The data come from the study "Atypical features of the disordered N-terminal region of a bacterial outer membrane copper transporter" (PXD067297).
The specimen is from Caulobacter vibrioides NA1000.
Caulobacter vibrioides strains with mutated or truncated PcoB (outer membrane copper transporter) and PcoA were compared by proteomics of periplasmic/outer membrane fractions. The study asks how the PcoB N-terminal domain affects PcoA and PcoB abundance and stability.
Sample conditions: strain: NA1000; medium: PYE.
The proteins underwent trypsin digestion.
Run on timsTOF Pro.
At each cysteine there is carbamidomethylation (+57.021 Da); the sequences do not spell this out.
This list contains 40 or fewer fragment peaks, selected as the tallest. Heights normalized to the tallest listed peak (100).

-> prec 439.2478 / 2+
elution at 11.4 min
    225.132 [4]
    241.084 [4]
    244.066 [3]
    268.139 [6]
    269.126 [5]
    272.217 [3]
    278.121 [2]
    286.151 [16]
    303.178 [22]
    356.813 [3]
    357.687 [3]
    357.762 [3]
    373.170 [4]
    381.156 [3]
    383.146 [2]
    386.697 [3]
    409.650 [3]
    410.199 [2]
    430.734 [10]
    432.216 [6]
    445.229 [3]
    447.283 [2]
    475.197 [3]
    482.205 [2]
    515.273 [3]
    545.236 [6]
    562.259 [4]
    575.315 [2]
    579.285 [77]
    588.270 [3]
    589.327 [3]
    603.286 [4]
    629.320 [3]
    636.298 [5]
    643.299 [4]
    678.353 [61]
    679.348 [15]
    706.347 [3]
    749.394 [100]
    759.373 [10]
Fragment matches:
303.178  y2 +QR
432.216  y3 +E
579.285  y4 +F
678.353  y5 +V
749.394  y6 +A
575.315  b5
286.151  y2-NH3
562.259  y4-NH3
430.734  prec-NH3++
Peptide candidates: {"KAVFEQR": "99%"}
Modified residues: none | Error: -0.8 ppm | Share of listed intensity explained: 71% | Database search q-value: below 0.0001 | Protein's organism: Caulobacter vibrioides | Order not fixed by the main ion series: Q6-R7